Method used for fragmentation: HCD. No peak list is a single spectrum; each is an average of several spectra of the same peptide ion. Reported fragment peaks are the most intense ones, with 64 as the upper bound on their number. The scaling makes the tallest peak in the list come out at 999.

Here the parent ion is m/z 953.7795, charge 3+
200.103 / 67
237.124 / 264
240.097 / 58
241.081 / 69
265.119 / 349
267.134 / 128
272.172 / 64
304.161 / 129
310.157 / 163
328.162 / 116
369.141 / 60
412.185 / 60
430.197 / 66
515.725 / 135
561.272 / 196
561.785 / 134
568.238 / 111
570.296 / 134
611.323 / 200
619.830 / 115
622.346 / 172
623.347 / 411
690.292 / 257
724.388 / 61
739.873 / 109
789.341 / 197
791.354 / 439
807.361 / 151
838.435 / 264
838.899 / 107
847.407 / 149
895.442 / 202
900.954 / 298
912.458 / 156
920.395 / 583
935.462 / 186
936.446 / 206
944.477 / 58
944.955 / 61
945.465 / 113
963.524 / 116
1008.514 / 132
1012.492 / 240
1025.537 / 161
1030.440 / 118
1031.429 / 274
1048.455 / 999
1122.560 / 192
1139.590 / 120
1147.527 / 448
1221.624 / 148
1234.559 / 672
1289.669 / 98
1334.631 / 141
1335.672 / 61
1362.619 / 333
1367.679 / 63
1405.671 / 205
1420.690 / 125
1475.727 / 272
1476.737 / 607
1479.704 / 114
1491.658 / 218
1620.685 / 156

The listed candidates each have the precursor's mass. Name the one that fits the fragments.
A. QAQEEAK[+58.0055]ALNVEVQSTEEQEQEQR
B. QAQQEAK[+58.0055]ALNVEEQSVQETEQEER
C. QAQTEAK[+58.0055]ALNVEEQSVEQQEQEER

Answer: B

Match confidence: 99%
What each peak is: 304.161: y2; 561.272: y4; 791.354: y6; 920.395: y7; 1048.455: y8; 1147.527: y9; 1234.559: y10; 1362.619: y11; 1491.658: y12; 1620.685: y13; 200.103: b2; 328.162: b3; 1030.440: y8-H2O; 1031.429: y8-NH3; 515.725: y8-H2O++; 310.157: b3-H2O; 568.238: b5-NH3; 895.442: b8-H2O; 1008.514: b9-H2O; 1122.560: b10-H2O; 561.785: b10-H2O++; 1221.624: b11-H2O; 611.323: b11-H2O++; 1479.704: b13-H2O